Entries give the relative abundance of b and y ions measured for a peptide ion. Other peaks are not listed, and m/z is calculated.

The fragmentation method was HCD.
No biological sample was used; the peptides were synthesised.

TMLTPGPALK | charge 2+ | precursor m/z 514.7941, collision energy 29
147.113 (I=51) <y1>
233.095 (I=586) <b2>
260.197 (I=18) <y2>
291.684 (I=69) <y6(2+)>
342.208 (I=8) <y7(2+)>
346.180 (I=178) <b3>
428.287 (I=66) <y4>
447.227 (I=85) <b4>
485.308 (I=97) <y5>
582.361 (I=999) <y6>
683.409 (I=433) <y7>
796.493 (I=609) <y8>
927.533 (I=27) <y9>

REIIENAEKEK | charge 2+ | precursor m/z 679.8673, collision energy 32
147.113 (I=164) <y1>
276.155 (I=364) <y2>
404.250 (I=265) <y3>
512.319 (I=137) <b4>
533.293 (I=89) <y4>
606.815 (I=680) <b10(2+)>
641.362 (I=141) <b5>
755.405 (I=218) <b6>
826.442 (I=307) <b7>
955.484 (I=999) <b8>
1083.579 (I=497) <b9>
1212.622 (I=130) <b10>

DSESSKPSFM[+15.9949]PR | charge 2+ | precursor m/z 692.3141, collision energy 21
332.109 (I=75) <b3>
419.141 (I=79) <b4>
506.173 (I=94) <b5>
526.763 (I=248) <y9(2+)>
591.285 (I=88) <y10(2+)>
634.268 (I=166) <b6>
634.801 (I=605) <y11(2+)>
750.360 (I=999) <y6>
878.455 (I=78) <y7>
965.487 (I=63) <y8>
1052.519 (I=87) <y9>

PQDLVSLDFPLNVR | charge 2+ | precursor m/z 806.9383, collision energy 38
175.119 (I=310) <y1>
226.119 (I=449) <b2>
274.187 (I=40) <y2>
341.146 (I=999) <b3>
454.230 (I=310) <b4>
553.298 (I=46) <b5>
598.367 (I=190) <y5>
745.436 (I=724) <y6>
860.462 (I=203) <y7>
973.547 (I=131) <y8>
1060.579 (I=440) <y9>
1159.647 (I=234) <y10>
1272.731 (I=113) <y11>
1387.758 (I=184) <y12>

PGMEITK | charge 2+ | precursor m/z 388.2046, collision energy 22
147.113 (I=189) <y1>
155.081 (I=138) <b2>
248.160 (I=138) <y2>
286.122 (I=47) <b3>
361.245 (I=68) <y3>
415.165 (I=166) <b4>
490.287 (I=63) <y4>
528.249 (I=100) <b5>
621.328 (I=211) <y5>
629.296 (I=68) <b6>
678.349 (I=999) <y6>